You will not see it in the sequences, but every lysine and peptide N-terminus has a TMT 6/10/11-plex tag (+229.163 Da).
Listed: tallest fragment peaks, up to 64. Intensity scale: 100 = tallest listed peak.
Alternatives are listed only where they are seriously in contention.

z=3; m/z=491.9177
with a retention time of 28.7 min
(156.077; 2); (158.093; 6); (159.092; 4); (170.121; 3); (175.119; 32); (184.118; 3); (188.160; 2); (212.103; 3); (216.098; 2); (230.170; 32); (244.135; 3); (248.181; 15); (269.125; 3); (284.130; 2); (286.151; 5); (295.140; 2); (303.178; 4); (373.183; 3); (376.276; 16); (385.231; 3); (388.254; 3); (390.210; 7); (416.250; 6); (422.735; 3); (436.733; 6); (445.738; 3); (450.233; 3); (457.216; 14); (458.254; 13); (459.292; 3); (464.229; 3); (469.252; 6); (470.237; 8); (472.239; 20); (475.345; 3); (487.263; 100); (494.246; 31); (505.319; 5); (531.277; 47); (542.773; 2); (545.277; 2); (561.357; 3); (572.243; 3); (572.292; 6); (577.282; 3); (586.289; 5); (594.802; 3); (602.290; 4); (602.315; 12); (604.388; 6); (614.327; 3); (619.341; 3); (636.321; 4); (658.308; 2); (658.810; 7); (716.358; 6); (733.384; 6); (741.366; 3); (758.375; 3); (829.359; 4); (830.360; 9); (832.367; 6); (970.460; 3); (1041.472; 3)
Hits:
1. WDANRDPSQR | confident
Mods: only the fixed ones
Molecular formula: C59[13C]4H97N20[15N]O20
Monoisotopic mass: 1472.7323 Da
Mass error: -0.7 ppm
Share of listed intensity explained: 70%
From protein: Apolipoprotein lipid transfer particle (Apoltp, Q7KTG2)
Position in protein: 1581-1590
Precursor neutral mass: 1472.731 Da
Stretches of unproven order: none
Peak annotations: {"y1-NH3": 158.093, "imm(W)": 159.092, "y1": 175.119, "int(SQ)": 216.098, "cleaved tag": 230.170, "y4++": 244.135, "y2-NH3": 286.151, "y2": 303.178, "y3-NH3": 373.183, "a1": 388.254, "y3": 390.210, "b1": 416.250, "b5++": 436.733, "int(DANR)": 457.216, "y4-H2O": 469.252, "y4-NH3": 470.237, "y8++": 472.239, "y4": 487.263, "b6++": 494.246, "b2": 531.277, "b7++": 542.773, "b8-H2O++": 577.282, "b8++": 586.289, "y5": 602.290, "b3": 602.315, "b4": 716.358, "y6-NH3": 741.366, "b6-NH3": 970.460, "y9-NH3": 1041.472}

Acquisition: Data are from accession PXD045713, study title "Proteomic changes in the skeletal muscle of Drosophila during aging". The sample analysed here came from Drosophila melanogaster. Sample details: run type: fraction series; strain: w1118; material: thorax (skeletal muscle), male; mixed conditions: age 1 week and 8 weeks; fraction: 15. Proteins were proteolysed with trypsin. MS instrument: Orbitrap Fusion | fragmentation: HCD.